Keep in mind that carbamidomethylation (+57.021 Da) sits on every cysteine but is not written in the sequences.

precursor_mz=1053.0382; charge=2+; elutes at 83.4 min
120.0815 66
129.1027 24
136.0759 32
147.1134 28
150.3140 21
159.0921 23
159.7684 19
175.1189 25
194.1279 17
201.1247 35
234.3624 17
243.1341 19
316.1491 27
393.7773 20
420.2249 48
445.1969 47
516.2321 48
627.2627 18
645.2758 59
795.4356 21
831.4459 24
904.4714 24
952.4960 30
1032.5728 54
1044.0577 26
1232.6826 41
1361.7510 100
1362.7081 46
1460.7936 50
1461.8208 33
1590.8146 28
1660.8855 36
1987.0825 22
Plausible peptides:
1) SDLEAQ[Deamidated]VESLKEELLCLK (50%)
2) SDLEAQ[Deamidated]VESLKEELICLK (50%)
The I/L forms fit the peaks equally well.
Matched peaks for the leading candidate: 147.1134 y1, 420.2249 y3, 904.4714 y7, 1032.5728 y8, 1232.6826 y10, 1361.7510 y11, 1460.7936 y12, 795.4356 y13²⁺, 1660.8855 y14, 316.1491 b3, 445.1969 b4, 516.2321 b5, 645.2758 b6, 129.1027 y1-H2O, 627.2627 b6-H2O, 201.1247 int. SL, 243.1341 int. LE

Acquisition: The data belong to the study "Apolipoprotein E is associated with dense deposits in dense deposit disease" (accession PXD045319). Source organism: Homo sapiens. The sample: material: laser-microdissected glomeruli (FFPE kidney biopsy). The digest was prepared with trypsin.